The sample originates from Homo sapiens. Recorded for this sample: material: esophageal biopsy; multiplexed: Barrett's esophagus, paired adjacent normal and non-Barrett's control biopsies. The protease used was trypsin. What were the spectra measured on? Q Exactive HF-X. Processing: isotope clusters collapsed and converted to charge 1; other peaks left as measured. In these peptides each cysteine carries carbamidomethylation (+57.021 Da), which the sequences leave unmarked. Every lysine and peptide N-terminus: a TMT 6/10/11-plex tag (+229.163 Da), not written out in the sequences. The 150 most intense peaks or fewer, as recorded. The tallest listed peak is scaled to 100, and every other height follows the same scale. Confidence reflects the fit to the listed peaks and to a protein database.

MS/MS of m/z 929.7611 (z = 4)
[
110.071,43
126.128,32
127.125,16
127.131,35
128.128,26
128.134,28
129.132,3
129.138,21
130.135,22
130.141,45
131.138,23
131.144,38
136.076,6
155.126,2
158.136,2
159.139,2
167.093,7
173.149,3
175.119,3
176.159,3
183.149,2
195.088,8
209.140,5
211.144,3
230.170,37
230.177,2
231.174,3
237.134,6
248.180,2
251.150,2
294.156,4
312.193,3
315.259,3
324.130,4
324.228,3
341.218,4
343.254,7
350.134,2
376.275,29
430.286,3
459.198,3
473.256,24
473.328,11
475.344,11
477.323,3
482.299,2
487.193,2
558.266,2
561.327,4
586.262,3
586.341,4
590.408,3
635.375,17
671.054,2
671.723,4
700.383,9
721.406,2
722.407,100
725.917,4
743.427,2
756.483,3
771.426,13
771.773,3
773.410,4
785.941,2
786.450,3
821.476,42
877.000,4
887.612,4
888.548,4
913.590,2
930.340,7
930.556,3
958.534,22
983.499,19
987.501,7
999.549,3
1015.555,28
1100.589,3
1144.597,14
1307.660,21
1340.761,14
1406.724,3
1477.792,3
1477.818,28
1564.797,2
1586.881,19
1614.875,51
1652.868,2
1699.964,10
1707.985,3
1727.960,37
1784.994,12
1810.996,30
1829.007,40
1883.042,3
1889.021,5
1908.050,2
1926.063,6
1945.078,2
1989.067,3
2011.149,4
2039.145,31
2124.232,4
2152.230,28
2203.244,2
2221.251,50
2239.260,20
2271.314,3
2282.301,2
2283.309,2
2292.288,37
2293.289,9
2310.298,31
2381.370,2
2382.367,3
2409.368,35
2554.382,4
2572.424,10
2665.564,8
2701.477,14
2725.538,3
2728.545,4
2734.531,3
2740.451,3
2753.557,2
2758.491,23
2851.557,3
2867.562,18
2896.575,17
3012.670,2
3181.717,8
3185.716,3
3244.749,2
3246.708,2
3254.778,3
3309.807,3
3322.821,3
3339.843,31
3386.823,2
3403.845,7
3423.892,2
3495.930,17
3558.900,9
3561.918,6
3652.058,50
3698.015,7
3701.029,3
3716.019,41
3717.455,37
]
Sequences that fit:
1. GADINAPDKHHITPLLSAVYEGHVSCVK (confidence 99%)
Modifications: only the fixed ones | Formula: C157[13C]12H270N41[15N]3O47S | Calculated mass: 3715.0124 Da | Error: +0.8 ppm | Explained intensity: 76% | Backbone bonds with an ion: 24 of 27 | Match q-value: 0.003 | Precursor neutral mass: 3715.015 Da
Assigned peaks:
722.407 → y4+
1614.875 → b11+
2221.251 → b17-H2O+
130.141 → reporter
110.071 → Imm-H
821.476 → y5+
3716.019 → parent+
1829.007 → b13+
131.144 → reporter
2292.288 → b18-H2O+
230.170 → whole tag
1727.960 → b12+
127.131 → reporter
2409.368 → b19+
126.128 → reporter
2039.145 → b15+
2310.298 → b18+
1810.996 → b13-H2O+
376.275 → y1+
1477.818 → b10+
1015.555 → y7+
2152.230 → b16+
128.134 → reporter
128.128 → reporter
473.256 → b3+
2758.491 → b22+
131.138 → reporter
130.135 → reporter
958.534 → y6+
129.138 → reporter
1307.660 → y9+
2239.260 → b17+
983.499 → b8+
1586.881 → a11+
635.375 → y3+
127.125 → reporter
1340.761 → b9+
2701.477 → b21+
1144.597 → y8+
771.426 → b6+
475.344 → y2+
2572.424 → b20+
1699.964 → a12+
700.383 → b5+
2293.289 → b18-H2O+ isotope
195.088 → GH internal
167.093 → GH-CO internal
1926.063 → b14+
136.076 → Imm-Y
237.134 → HV internal
209.140 → HV-CO internal
2124.232 → a16+
294.156 → GHV internal
2011.149 → a15+
324.130 → EGH internal
586.341 → b4+
1406.724 → y10+
211.144 → PL internal
231.174 → whole tag isotope
312.193 → ITP internal
1989.067 → y16+
129.132 → reporter
2382.367 → a19+ isotope
324.228 → PLL internal
2282.301 → a18+
1564.797 → y12+
2381.370 → a19+
482.299 → PLLSA internal
251.150 → HI internal
743.427 → a6+
487.193 → YEGH internal
1908.050 → b14-H2O+
2283.309 → a18+ isotope
183.149 → PL-CO internal
350.134 → YEG internal